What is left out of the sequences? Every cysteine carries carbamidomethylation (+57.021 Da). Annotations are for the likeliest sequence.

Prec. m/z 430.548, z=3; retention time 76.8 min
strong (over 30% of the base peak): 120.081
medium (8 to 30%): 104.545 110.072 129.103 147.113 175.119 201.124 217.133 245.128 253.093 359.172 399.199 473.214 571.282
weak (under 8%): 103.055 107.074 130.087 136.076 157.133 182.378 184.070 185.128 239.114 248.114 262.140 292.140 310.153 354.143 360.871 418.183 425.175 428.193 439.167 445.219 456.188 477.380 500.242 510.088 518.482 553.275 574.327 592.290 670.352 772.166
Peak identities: y1 +K 147.113, y2 +D 262.140, y3 +H 399.199, y4 +T 500.242, y5 +A 571.282, y6 +V 670.352, b2 +PF 245.128, b3 +N 359.172, b4 +N 473.214, y1-H2O 129.103, y1-NH3 130.087, y5-H2O 553.275, b4-NH3 456.188, a2 217.133, a4 445.219, TH internal 239.114, HD internal 253.093, ATH-H2O internal 292.140, ATH internal 310.153, THD internal 354.143, ATHD internal 425.175, imm H 110.072, imm F 120.081
Suggested sequence: PFNNFVATHDK
Probability correct: 99%
Other candidates: none in contention
Elemental formula: C59H84N16O17
Theoretical neutral mass: 1288.6200 Da
Backbone bonds with an ion: 9 of 10
Source protein: 30S ribosomal protein S1 (rpsA, A0ABR4RBB5)
Residues: 450-460

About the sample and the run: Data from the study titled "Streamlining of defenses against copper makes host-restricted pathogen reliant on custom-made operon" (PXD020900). Taxonomy: Bordetella bronchiseptica. Sample details: material: cells; medium: Stainer-Scholte medium. Protease: trypsin. Instrument: Q Exactive.